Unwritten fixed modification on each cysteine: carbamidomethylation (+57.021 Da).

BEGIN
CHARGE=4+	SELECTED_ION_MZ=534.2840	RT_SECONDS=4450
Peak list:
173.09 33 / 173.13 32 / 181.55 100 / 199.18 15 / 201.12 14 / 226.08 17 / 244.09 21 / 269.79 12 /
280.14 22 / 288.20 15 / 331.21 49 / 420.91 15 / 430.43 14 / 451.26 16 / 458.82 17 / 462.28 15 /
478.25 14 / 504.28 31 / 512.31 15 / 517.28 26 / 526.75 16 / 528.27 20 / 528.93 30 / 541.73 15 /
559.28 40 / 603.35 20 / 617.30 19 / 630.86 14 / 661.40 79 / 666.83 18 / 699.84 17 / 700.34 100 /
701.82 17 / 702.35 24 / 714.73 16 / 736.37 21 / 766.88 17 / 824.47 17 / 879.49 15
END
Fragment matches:
m/z 288.20: y2 +LR
m/z 504.28: y4 +ES
m/z 603.35: y5 +V
m/z 451.26: y8++ +VAQ
m/z 700.34: b6
m/z 617.30: b10++
m/z 666.83: b11++ +V
m/z 702.35: b12++ +A
Putative peptide: EKEIAETRFEVAQVESLR
Conf.: 90%
Modifications: none | Monoisotopic mass: 2133.1066 Da | Precursor mass error: +0.1 ppm | Explained intensity: 24% | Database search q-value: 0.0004 | Organism: Mus musculus | Measured neutral mass: 2133.107 Da

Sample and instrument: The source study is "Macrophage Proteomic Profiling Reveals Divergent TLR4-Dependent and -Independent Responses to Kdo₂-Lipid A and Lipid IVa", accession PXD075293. The sample material stems from Mus musculus. Conditions of this sample: strain: immortalized bone-marrow-derived macrophages (iBMDM); material: cells; genotype: AOAH knockout; treatment: Pam3CSK4 priming then transfected Kdo2-lipid A (double stimulation); time: 6 h priming then 24 h transfection. Cleaved with trypsin. Instrument and fragmentation method: LTQ Orbitrap Elite, HCD.